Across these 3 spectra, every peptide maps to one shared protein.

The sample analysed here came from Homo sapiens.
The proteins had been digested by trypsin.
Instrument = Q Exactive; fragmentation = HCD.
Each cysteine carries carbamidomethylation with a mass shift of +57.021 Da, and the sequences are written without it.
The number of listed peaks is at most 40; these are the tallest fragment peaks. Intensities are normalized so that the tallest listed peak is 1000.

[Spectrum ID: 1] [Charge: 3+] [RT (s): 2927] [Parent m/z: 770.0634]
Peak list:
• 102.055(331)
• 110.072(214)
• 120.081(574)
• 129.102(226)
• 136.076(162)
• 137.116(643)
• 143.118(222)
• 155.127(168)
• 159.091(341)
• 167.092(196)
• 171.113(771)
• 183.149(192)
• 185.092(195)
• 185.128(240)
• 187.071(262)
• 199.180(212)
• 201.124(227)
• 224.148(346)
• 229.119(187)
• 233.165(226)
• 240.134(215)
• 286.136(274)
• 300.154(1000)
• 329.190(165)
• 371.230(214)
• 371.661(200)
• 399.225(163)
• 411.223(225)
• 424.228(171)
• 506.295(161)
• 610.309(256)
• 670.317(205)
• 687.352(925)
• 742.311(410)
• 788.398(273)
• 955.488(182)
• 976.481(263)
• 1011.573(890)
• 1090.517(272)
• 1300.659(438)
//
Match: IGEVWASK[+8.0142]EPINSTTPFNSSK[+8.0142], 99%
Peaks accounted for: 102.055 is immonium E, 120.081 is immonium F, 137.116 is y1-H2O, 143.118 is a2, 155.127 is y1, 159.091 is immonium W, 171.113 is b2, 187.071 is int(GE), 201.124 is int(EV-CO), 224.148 is y2-H2O, 229.119 is int(EV), 300.154 is b3, 329.190 is y3, 371.230 is a4, 399.225 is b4, 424.228 is int(ASK[+8.0142]E), 670.317 is y6-NH3, 687.352 is y6, 788.398 is y7, 955.488 is y17++, 976.481 is y9, 1090.517 is y10, 1300.659 is y12

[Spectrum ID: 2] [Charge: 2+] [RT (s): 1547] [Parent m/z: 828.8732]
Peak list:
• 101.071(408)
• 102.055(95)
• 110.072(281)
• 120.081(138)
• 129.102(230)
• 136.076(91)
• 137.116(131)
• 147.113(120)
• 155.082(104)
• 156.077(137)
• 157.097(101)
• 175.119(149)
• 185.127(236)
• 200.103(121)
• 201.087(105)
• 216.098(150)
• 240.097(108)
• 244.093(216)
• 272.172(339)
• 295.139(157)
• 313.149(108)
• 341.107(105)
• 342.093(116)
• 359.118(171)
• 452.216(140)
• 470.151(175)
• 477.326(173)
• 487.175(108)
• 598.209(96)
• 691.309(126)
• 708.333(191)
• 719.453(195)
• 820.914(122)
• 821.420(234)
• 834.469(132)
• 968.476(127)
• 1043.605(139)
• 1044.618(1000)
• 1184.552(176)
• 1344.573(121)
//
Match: PSQCSEFIQQSSMK, 99%
Peaks accounted for: 101.071 is immonium Q, 102.055 is immonium E, 120.081 is immonium F, 129.102 is y1-H2O, 147.113 is y1, 157.097 is a2, 295.139 is b3-H2O, 313.149 is b3, 452.216 is y4, 691.309 is y6-NH3, 708.333 is y6, 821.420 is y7, 968.476 is y8, 1184.552 is y10, 1344.573 is y11

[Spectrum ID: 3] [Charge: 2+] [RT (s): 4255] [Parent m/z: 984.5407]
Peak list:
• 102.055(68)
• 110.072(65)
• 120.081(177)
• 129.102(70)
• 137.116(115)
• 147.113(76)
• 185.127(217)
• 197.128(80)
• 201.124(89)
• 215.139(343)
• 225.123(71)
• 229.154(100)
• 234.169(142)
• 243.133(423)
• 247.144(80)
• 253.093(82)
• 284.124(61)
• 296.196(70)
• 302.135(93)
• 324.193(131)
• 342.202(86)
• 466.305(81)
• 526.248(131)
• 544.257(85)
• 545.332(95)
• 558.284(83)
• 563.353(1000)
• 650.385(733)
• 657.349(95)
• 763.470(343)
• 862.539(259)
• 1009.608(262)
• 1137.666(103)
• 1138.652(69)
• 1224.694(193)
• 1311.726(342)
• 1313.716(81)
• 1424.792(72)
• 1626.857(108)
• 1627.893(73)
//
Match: ELVSDLSSQFVISPPALR[+10.0083], 99%
Peaks accounted for: 102.055 is a1, 120.081 is immonium F, 185.127 is y1, 201.124 is int(LS), 215.139 is a2, 225.123 is b2-H2O, 243.133 is b2, 247.144 is int(FV), 284.124 is int(VSD-H2O), 302.135 is int(VSD), 324.193 is b3-H2O, 342.202 is b3, 466.305 is y4, 526.248 is b5-H2O, 544.257 is b5, 563.353 is y5, 650.385 is y6, 657.349 is b6, 763.470 is y7, 862.539 is y8, 1009.608 is y9, 1137.666 is y10, 1224.694 is y11, 1311.726 is y12, 1626.857 is y15

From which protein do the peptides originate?
Protein ELYS (AHCTF1, Q8WYP5).